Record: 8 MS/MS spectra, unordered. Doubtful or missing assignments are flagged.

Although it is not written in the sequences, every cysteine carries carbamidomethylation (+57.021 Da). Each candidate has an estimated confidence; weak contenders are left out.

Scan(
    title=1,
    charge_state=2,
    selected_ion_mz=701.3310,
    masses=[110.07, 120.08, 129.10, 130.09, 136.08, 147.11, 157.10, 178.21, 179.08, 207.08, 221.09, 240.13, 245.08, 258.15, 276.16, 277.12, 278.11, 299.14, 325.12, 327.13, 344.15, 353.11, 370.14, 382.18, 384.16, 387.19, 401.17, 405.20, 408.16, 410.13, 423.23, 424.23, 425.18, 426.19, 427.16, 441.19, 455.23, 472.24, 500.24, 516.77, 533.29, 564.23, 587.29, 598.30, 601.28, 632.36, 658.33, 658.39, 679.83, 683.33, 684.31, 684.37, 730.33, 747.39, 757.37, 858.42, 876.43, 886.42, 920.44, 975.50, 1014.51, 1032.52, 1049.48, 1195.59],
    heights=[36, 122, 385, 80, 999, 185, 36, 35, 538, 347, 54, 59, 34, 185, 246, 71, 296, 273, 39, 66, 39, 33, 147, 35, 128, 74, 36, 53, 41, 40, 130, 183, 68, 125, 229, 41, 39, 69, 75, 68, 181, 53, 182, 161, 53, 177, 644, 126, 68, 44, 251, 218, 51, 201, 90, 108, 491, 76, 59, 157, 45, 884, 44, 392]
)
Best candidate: (+42.01)-YYGVEDVKEEK picked at isotope +1
Confidence: 99%
Identified fragments: 147.11 y(1); 276.16 y(2); 405.20 y(3); 533.29 y(4); 632.36 y(5); 747.39 y(6); 876.43 y(7); 975.50 y(8); 1032.52 y(9); 516.77 y(9)++; 1195.59 y(10); 598.30 y(10)++; 129.10 y(1)-H2O; 130.09 y(1)-NH3; 258.15 y(2)-H2O; 387.19 y(3)-H2O; 858.42 y(7)-H2O; 1014.51 y(9)-H2O; 408.16 b(3)-H2O; 157.10 int(GV); 221.09 int(YG); 245.08 int(ED); 344.15 int(VED); 401.17 int(GVED); 472.24 int(EDVK); 136.08 immonium Y

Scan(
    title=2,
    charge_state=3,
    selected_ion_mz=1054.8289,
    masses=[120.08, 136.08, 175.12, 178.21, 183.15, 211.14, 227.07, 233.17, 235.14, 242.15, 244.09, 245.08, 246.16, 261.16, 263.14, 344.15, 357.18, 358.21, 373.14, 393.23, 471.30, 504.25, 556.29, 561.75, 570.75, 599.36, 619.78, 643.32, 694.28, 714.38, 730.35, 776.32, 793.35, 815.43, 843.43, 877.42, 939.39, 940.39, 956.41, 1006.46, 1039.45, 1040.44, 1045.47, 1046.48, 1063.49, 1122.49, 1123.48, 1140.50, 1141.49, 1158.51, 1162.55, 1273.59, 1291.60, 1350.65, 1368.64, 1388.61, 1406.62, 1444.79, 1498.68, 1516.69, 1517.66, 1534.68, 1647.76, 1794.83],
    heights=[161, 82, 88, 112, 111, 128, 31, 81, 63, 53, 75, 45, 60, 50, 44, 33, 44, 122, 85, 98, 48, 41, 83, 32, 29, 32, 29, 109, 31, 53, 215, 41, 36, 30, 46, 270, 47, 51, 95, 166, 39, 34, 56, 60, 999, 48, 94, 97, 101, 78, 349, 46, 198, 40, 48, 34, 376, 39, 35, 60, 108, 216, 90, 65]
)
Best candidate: VYSNTNNYTTPIFIQN(+0.98)EVGEFSSYFAR
Confidence: 99%
Identified fragments: 175.12 y(1); 246.16 y(2); 393.23 y(3); 556.29 y(4); 643.32 y(5); 730.35 y(6); 877.42 y(7); 1006.46 y(8); 1063.49 y(9); 1162.55 y(10); 1291.60 y(11); 1406.62 y(12); 1534.68 y(13); 1647.76 y(14); 1794.83 y(15); 263.14 b(2); 793.35 b(7); 956.41 b(8); 1158.51 b(10); 1368.64 b(12); 1045.47 y(9)-H2O; 1273.59 y(11)-H2O; 1388.61 y(12)-H2O; 1516.69 y(13)-H2O; 1517.66 y(13)-NH3; 776.32 b(7)-NH3; 939.39 b(8)-NH3; 1039.45 b(9)-H2O; 1040.44 b(9)-NH3; 1140.50 b(10)-H2O; 1141.49 b(10)-NH3; 1498.68 b(13)-NH3; 235.14 a(2); 183.15 int(PI-CO); 211.14 int(PI); 227.07 int(N(+0.98)E-H2O); 233.17 int(IF-CO); 242.15 int(IQ); 244.09 int(QN(+0.98)); 245.08 int(N(+0.98)E); 261.16 int(IF); 344.15 int(N(+0.98)EV); 357.18 int(IQN(+0.98)); 358.21 int(PIF); 373.14 int(QN(+0.98)E); 471.30 int(PIFI); 504.25 int(FIQN(+0.98)); 599.36 int(PIFIQ); 714.38 int(PIFIQN(+0.98)); 120.08 immonium F; 136.08 immonium Y; 940.39 b(8)-NH3 isotope; 1046.48 y(9)-H2O isotope

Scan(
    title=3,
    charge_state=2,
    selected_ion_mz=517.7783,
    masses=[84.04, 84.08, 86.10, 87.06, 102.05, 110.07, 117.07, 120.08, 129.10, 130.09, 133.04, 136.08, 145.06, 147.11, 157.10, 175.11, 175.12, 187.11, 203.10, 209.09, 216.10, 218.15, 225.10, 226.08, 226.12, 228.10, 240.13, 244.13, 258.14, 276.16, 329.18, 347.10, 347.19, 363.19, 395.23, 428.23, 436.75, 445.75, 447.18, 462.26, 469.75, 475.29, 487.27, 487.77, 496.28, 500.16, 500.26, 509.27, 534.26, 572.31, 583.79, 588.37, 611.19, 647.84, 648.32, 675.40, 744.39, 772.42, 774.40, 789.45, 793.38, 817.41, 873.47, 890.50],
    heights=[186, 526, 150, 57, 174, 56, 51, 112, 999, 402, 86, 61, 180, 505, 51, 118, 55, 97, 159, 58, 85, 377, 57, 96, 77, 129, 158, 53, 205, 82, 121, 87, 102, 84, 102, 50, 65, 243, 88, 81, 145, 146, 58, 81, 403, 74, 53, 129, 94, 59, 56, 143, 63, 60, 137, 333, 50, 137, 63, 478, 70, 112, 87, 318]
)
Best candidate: (+42.01)-TTNSLKEAK picked at isotope +1
Confidence: 90%
Identified fragments: 147.11 y(1); 218.15 y(2); 347.19 y(3); 475.29 y(4); 588.37 y(5); 675.40 y(6); 789.45 y(7); 395.23 y(7)++; 890.50 y(8); 445.75 y(8)++; 129.10 y(1)-H2O; 130.09 y(1)-NH3; 329.18 y(3)-H2O; 772.42 y(7)-NH3; 873.47 y(8)-NH3; 436.75 y(8)-H2O++; 84.04 immonium E-H2O; 84.08 immonium K-NH3; 86.10 immonium L/I; 87.06 immonium N; 102.05 immonium E

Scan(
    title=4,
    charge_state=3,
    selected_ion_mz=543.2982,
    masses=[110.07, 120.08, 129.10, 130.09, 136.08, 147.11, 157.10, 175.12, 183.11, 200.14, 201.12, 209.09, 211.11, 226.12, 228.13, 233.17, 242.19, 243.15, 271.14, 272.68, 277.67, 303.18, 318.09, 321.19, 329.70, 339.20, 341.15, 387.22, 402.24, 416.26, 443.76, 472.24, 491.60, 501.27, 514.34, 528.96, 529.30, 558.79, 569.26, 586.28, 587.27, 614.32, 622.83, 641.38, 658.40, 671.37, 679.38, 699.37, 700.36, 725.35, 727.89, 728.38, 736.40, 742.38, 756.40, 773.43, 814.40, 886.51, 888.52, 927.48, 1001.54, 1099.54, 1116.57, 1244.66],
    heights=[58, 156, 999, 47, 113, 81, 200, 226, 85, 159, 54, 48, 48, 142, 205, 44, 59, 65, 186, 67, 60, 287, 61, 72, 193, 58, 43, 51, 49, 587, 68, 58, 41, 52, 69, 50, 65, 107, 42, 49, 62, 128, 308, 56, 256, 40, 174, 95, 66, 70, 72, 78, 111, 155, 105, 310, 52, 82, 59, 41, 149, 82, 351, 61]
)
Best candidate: (+42.01)-LNLKDDIDNKIQR picked at isotope +1
Confidence: 65%
Alternative assignments: (+42.01)-LN(+0.98)LKDDIDNKIQR, probability 25%
Either deamidation, or the instrument picked a heavier isotope.
Identified fragments (best match): 175.12 y(1); 303.18 y(2); 416.26 y(3); 272.68 y(4)++; 658.40 y(5); 329.70 y(5)++; 773.43 y(6); 387.22 y(6)++; 886.51 y(7); 443.76 y(7)++; 1001.54 y(8); 501.27 y(8)++; 1116.57 y(9); 558.79 y(9)++; 1244.66 y(10); 622.83 y(10)++; 679.38 y(11)++; 736.40 y(12)++; 641.38 y(5)-NH3; 321.19 y(5)-NH3++; 756.40 y(6)-NH3; 1099.54 y(9)-NH3; 614.32 y(10)-NH3++; 727.89 y(12)-NH3++; 200.14 int(NL-CO); 228.13 int(NL); 242.19 int(LK); 243.15 int(NK); 472.24 int(LKDD); 728.38 y(12)-NH3++ isotope

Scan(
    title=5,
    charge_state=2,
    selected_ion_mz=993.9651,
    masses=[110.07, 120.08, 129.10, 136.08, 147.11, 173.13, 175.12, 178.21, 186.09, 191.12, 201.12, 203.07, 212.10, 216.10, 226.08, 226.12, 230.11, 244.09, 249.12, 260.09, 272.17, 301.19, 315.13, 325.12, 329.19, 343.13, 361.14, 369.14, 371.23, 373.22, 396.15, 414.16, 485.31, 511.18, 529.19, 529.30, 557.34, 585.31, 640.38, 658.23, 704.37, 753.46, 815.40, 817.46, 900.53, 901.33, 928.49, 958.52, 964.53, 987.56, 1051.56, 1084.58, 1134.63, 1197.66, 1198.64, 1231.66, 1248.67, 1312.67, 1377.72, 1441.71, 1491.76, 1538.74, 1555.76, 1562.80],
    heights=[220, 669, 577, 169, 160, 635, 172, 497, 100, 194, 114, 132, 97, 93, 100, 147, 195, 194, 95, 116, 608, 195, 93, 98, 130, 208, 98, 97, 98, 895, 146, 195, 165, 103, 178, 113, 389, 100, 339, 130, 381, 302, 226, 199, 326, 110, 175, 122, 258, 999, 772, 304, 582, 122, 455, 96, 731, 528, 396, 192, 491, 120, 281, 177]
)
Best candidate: SDGTANENFSFIM(+15.99)AITPR
Confidence: 99%
Identified fragments: 175.12 y(1); 272.17 y(2); 373.22 y(3); 557.34 y(5); 704.37 y(6); 817.46 y(7); 964.53 y(8); 1051.56 y(9); 1198.64 y(10); 1312.67 y(11); 1441.71 y(12); 1555.76 y(13); 203.07 b(2); 260.09 b(3); 361.14 b(4); 640.38 y(6)-CH4SO; 753.46 y(7)-CH4SO; 900.53 y(8)-CH4SO; 987.56 y(9)-CH4SO; 1134.63 y(10)-CH4SO; 1248.67 y(11)-CH4SO; 1377.72 y(12)-CH4SO; 1491.76 y(13)-CH4SO; 1538.74 y(13)-NH3; 1562.80 y(14)-CH4SO; 343.13 b(4)-H2O; 414.16 b(5)-H2O; 529.19 b(6)-NH3; 658.23 b(7)-NH3; 186.09 int(AN); 212.10 int(GTA-H2O); 216.10 int(NE-CO); 226.08 int(NE-H2O); 230.11 int(GTA); 244.09 int(NE); 315.13 int(ANE); 120.08 immonium F

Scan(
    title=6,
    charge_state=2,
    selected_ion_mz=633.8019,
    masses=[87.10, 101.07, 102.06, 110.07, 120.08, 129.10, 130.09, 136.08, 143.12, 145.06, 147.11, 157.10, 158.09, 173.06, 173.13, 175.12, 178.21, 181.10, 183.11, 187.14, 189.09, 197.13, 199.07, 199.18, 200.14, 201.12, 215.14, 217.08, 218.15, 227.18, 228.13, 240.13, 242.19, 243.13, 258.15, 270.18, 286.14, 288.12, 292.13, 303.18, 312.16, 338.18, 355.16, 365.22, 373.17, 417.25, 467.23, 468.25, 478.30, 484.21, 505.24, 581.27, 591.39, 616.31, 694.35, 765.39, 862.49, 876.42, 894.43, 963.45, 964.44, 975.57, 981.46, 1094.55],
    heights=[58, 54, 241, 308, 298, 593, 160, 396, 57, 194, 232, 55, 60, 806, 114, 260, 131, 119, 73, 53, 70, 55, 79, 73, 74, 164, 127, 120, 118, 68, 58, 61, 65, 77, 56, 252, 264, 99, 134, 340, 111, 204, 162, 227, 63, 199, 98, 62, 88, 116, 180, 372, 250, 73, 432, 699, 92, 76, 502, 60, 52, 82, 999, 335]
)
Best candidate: (+42.01)-ELSEALNEYR picked at isotope +1
Confidence: 90%
Identified fragments: 175.12 y(1); 338.18 y(2); 467.23 y(3); 581.27 y(4); 694.35 y(5); 765.39 y(6); 894.43 y(7); 981.46 y(8); 1094.55 y(9); 158.09 y(1)-NH3; 876.42 y(7)-H2O; 963.45 y(8)-H2O; 964.44 y(8)-NH3; 288.12 int(SEA); 102.06 immonium E; 136.08 immonium Y

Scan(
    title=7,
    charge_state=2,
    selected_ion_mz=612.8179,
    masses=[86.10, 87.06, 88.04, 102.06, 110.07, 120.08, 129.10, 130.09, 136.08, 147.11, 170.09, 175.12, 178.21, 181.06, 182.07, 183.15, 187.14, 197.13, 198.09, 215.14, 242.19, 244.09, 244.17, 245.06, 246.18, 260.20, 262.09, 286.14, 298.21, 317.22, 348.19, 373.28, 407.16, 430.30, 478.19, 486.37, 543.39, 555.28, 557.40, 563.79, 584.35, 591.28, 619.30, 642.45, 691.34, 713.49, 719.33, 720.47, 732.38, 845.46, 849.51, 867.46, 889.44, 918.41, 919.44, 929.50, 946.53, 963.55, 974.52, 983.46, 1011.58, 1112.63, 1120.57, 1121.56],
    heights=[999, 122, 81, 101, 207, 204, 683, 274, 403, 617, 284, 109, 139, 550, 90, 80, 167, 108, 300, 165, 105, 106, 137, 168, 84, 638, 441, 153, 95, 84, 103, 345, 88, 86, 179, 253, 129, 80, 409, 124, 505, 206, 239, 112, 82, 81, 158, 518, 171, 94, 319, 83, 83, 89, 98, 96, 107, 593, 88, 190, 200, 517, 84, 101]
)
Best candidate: NM(+15.99)NEYALILK
Confidence: 99%
Identified fragments: 147.11 y(1); 260.20 y(2); 373.28 y(3); 486.37 y(4); 557.40 y(5); 720.47 y(6); 849.51 y(7); 963.55 y(8); 262.09 b(2); 129.10 y(1)-H2O; 130.09 y(1)-NH3; 242.19 y(2)-H2O; 946.53 y(8)-NH3; 198.09 b(2)-CH4SO; 245.06 b(2)-NH3; 87.06 a(1); 244.09 int(NE); 298.21 int(ALI); 348.19 int(YAL); 407.16 int(NEY); 478.19 int(NEYA); 86.10 immonium L/I; 102.06 immonium E; 136.08 immonium Y

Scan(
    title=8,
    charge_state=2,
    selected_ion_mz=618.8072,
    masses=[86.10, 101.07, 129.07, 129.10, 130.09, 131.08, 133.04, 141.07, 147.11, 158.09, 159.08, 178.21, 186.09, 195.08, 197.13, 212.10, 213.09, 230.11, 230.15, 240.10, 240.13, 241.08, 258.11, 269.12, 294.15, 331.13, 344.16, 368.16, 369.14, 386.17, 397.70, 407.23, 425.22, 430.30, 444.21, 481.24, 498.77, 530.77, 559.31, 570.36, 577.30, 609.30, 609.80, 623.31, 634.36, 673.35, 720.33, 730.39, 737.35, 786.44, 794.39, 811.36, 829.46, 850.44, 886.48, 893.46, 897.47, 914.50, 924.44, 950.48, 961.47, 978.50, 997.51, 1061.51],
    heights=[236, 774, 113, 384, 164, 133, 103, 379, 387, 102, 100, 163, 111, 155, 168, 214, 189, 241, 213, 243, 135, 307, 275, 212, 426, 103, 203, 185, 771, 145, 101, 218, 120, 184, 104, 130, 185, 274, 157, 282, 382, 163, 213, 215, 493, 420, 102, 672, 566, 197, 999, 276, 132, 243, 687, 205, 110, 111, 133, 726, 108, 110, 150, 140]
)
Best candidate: QEQINSEIM(+15.99)K picked at isotope +1
Confidence: 90%
Identified fragments: 147.11 y(1); 294.15 y(2); 407.23 y(3); 623.31 y(5); 737.35 y(6); 850.44 y(7); 978.50 y(8); 258.11 b(2); 386.17 b(3); 129.10 y(1)-H2O; 130.09 y(1)-NH3; 230.15 y(2)-CH4SO; 559.31 y(5)-CH4SO; 673.35 y(6)-CH4SO; 720.33 y(6)-NH3; 786.44 y(7)-CH4SO; 914.50 y(8)-CH4SO; 961.47 y(8)-NH3; 240.10 b(2)-H2O; 241.08 b(2)-NH3; 368.16 b(3)-H2O; 369.14 b(3)-NH3; 481.24 b(4)-H2O; 811.36 b(7)-H2O; 924.44 b(8)-H2O; 101.07 a(1); 230.11 a(2); 609.30 precursor-H2O++; 331.13 int(NSE); 444.21 int(INSE); 86.10 immonium L/I; 609.80 precursor-H2O++ isotope

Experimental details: The specimen is from Borreliella burgdorferi. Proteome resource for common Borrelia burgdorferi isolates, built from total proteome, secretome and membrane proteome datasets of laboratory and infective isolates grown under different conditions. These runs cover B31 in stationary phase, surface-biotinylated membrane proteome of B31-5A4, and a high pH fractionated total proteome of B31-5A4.